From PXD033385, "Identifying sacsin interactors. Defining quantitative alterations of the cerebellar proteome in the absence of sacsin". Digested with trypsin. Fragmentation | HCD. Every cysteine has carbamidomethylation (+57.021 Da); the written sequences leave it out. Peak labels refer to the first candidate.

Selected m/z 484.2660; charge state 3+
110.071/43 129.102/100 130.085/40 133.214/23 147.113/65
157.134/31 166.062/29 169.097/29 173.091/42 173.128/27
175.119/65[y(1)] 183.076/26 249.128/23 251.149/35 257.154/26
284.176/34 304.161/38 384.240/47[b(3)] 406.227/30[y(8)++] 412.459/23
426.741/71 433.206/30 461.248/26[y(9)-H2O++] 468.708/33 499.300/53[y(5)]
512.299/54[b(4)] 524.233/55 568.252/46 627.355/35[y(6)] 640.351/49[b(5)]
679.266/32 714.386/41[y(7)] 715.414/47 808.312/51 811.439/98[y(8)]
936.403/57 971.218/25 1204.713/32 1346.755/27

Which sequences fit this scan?
RLNQQPSQGLGPR (firm, 99%)

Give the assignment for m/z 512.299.
m/z: 512.299 | Ion: b(4) | Description: the first 4 residues (RLNQ), charge 1+

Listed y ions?
y1, y5, y6, y7 and y8.